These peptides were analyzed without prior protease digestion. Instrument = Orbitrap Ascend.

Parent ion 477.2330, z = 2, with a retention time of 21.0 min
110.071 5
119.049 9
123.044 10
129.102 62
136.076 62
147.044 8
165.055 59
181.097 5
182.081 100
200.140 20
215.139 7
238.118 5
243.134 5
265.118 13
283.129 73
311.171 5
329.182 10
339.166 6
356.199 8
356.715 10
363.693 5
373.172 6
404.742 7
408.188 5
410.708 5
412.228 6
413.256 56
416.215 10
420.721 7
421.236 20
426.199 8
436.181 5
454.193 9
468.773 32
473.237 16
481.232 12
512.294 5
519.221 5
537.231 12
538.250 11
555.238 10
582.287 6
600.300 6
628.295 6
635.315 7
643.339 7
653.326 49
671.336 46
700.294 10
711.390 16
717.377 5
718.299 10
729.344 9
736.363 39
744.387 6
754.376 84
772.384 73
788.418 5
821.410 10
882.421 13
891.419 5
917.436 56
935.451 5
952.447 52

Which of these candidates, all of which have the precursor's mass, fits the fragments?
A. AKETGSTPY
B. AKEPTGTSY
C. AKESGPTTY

AKESGPTTY, choice C. Matches among the b and y ions: 5 for A, 5 for B and 11 for C.

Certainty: 99%
Peak identities: y1 (182.081); y2 (283.129); y4 (481.232); y5 (538.250); y8 (882.421); b2 (200.140); b3 (329.182); b4 (416.215); b5 (473.237); b7 (671.336); b8 (772.384); y2-H2O (265.118); b3-H2O (311.171); b7-H2O (653.326); b8-H2O (754.376); a7 (643.339); a8 (744.387); immonium Y (136.076)